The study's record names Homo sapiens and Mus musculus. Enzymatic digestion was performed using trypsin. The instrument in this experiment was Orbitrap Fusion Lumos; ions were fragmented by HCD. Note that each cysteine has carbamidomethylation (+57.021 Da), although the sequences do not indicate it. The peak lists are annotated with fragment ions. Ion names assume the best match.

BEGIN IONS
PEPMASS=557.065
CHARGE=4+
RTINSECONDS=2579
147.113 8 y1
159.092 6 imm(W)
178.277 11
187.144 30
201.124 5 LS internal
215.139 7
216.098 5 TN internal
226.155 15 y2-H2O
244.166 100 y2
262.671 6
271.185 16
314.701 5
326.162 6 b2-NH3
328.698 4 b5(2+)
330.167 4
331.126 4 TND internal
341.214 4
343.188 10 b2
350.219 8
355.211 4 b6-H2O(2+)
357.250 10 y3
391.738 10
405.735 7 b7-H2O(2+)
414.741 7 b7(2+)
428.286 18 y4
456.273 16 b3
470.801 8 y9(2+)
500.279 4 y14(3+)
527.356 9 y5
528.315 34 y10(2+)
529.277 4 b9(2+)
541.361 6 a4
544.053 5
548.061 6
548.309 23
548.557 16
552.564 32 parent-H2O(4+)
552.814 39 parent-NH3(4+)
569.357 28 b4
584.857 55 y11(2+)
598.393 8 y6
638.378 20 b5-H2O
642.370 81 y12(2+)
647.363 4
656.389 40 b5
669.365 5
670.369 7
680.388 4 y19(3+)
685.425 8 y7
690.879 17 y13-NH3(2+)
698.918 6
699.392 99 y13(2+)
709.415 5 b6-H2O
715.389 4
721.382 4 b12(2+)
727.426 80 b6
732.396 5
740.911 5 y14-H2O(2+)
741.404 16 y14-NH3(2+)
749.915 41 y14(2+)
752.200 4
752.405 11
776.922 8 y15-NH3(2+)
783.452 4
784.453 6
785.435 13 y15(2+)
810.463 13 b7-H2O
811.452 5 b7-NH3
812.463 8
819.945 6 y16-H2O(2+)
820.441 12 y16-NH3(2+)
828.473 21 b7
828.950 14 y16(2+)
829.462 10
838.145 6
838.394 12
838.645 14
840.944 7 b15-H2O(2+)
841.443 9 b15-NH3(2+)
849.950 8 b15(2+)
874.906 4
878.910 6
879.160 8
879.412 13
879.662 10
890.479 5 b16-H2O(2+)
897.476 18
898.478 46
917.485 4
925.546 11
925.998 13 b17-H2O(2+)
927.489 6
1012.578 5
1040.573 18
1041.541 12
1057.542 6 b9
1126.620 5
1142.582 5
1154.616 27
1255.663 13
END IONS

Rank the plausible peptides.
WRILSATNDLDRVSAVALPK - very high, 99%

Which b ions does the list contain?
b2, b3, b4, b5, b6, b7, b9, b12 and b15.